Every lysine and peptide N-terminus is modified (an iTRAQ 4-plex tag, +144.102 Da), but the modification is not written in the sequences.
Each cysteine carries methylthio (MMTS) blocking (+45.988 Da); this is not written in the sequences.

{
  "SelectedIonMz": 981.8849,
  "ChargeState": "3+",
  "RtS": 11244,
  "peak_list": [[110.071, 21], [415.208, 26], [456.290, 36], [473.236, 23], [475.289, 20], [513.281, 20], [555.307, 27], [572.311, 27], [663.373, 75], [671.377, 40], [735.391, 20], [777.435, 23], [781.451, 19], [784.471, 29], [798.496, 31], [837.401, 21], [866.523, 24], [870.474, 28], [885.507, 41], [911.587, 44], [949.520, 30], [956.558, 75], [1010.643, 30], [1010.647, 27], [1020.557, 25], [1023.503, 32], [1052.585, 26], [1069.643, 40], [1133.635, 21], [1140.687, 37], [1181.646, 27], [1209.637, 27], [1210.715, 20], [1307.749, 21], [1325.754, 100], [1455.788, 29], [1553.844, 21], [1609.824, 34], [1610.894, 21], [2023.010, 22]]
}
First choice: SSRPLLIVAEDVEGEALATLVVNTM[Oxidation]R (fairly high, 90%)
Formula: C124[13C]3H219N34[15N]O42S
Theoretical neutral mass: 2942.5869 Da
Precursor error: +15.6 ppm
Bonds covered: 12 of 25
Source protein: Chaperonin GroEL (groEL, B5EN19)
Residues: 243-268
Observed mass: 2942.633 Da
Order taken from the database: S1-L6, A9-E10, V12-E13, T19-L20, V21-R26
Explained peaks: [(1325.754, "b11"), (663.373, "b11++"), (956.558, "y9-CH4SO"), (911.587, "b7"), (1069.643, "y10-CH4SO"), (456.290, "b7++"), (798.496, "b6"), (949.520, "y8"), (784.471, "y7-CH4SO"), (1455.788, "y14-CH4SO"), (870.474, "b15++"), (555.307, "b4-NH3"), (1010.647, "b8"), (1020.557, "y9"), (777.435, "b13++"), (1133.635, "y10"), (1307.749, "b11-H2O"), (1610.894, "b14"), (1553.844, "b13"), (1210.715, "b10"), (735.391, "y6")]

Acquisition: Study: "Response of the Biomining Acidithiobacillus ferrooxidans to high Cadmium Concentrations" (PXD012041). This one is from Acidithiobacillus ferrooxidans ATCC 53993. The sample: strain: ATCC 53993; material: cells; itraq mix: control (114), adapted to 100 mM CdSO4 (115), 60 min shock in 75 mM CdSO4 (116). For digestion, trypsin was used. Acquisition instrument: TripleTOF 5600.